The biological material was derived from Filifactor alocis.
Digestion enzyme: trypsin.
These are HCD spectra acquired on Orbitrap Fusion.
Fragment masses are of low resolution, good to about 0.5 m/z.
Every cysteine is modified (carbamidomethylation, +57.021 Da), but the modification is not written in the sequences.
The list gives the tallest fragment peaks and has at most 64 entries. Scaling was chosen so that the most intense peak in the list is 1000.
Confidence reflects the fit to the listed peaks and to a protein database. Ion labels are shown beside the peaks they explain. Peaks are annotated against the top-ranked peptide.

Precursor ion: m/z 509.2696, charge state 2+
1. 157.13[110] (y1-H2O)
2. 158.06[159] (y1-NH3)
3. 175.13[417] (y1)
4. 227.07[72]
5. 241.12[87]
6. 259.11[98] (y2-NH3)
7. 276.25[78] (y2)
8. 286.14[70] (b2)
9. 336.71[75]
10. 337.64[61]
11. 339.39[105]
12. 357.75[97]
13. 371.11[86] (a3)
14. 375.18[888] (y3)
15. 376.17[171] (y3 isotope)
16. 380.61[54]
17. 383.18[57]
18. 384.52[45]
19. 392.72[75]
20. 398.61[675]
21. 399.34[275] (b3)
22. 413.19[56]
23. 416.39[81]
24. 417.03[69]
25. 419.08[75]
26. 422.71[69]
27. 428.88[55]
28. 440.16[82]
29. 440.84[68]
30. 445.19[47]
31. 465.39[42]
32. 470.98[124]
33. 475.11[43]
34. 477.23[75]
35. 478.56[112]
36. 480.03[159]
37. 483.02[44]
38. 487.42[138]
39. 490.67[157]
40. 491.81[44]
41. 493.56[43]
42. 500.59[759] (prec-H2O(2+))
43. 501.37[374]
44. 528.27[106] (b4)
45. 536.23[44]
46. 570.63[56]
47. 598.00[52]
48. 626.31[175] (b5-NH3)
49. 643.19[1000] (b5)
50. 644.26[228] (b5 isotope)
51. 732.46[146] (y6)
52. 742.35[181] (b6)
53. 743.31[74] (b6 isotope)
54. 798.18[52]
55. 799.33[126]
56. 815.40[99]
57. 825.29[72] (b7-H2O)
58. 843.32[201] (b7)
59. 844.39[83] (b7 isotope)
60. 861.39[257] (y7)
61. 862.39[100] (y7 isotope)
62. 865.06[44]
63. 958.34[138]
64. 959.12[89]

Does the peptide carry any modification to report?
Negative.

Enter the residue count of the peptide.
8 residues in total.

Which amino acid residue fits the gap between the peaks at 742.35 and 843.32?
The gap is 100.97, which matches threonine (T), residue mass 101.05.

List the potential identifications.
REIEDVTR
Confidence: 0.99
Also possible: n/a